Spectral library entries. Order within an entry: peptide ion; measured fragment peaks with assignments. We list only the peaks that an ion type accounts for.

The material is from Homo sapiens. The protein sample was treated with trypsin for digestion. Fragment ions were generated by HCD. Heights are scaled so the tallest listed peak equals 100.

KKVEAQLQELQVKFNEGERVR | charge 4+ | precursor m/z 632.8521
• 175.119   36.4 <y1>
• 200.103   18.8 <internal AQ>
• 201.123   15.5 <internal VE-CO>
• 229.118   21.9 <internal VE>
• 242.149   99.9 <internal QL>
• 257.196   15.6 <b2>
• 341.218   45.8 <internal LQV>
• 503.756   28.6 <y8++>
• 567.803   55.5 <y9++>
• 617.338   79.1 <y10++>
• 672.855   35.4 <y11-NH3++>
• 681.367   96.3 <y11++>
• 684.404   27.4 <b6>
• 737.908   78.1 <y12++>
• 793.921   21.0 <y13-NH3++>
• 797.486   20.6 <b7>
• 802.431   100.0 <y13++>
• 857.947   37.6 <y14-NH3++>
• 866.459   69.7 <y14++>
• 923.000   50.7 <y15++>
• 987.028   16.2 <y16++>
• 1022.551   25.0 <y17++>
• 1087.072   18.0 <y18++>
Confidence: almost certain

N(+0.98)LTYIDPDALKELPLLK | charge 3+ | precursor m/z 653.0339
• 129.102   11.9 <y1-H2O>
• 130.086   5.4 <y1-NH3>
• 136.075   13.8 <imm(Y)>
• 147.113   11.3 <y1>
• 201.123   89.8 <a2>
• 229.118   34.1 <b2>
• 237.123   36.8 <internal TY-CO>
• 260.197   9.0 <y2>
• 265.118   20.0 <internal TY>
• 284.123   6.5 <internal PDA>
• 312.155   18.8 <b3-H2O>
• 330.165   16.2 <b3>
• 470.333   16.6 <y4>
• 475.215   6.4 <b4-H2O>
• 493.228   5.4 <b4>
• 512.840   5.4 <y9++>
• 583.417   5.8 <y5>
• 618.880   100.0 <y11++>
• 676.394   29.7 <y12++>
• 712.457   10.5 <y6>
• 732.935   40.3 <y13++>
• 814.467   26.5 <y14++>
• 840.554   11.3 <y7>
• 864.991   28.5 <y15++>
• 1024.674   5.1 <y9>
• 1236.758   19.9 <y11>
• 1351.778   9.1 <y12>
Confidence: almost certain

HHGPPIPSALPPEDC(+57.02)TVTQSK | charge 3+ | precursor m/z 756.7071
• 101.071   8.1 <imm(Q)>
• 110.072   10.0 <imm(H)>
• 129.102   11.3 <y1-H2O>
• 147.112   6.5 <y1>
• 234.144   6.6 <y2>
• 238.118   19.9 <internal PSA-H2O>
• 256.128   11.6 <internal PSA>
• 275.125   7.3 <b2>
• 403.208   12.3 <b8-H2O++>
• 412.215   7.2 <b8++>
• 438.726   22.5 <b9-H2O++>
• 447.731   13.7 <b9++>
• 463.248   5.7 <y4>
• 504.273   6.0 <b10++>
• 582.762   13.1 <y10++>
• 631.289   100.0 <y11++>
• 639.336   33.9 <b6>
• 823.403   6.6 <y7>
• 894.456   22.1 <b9>
• 1007.541   35.9 <b10>
• 1164.516   18.8 <y10>
• 1261.570   40.5 <y11>
Confidence: almost certain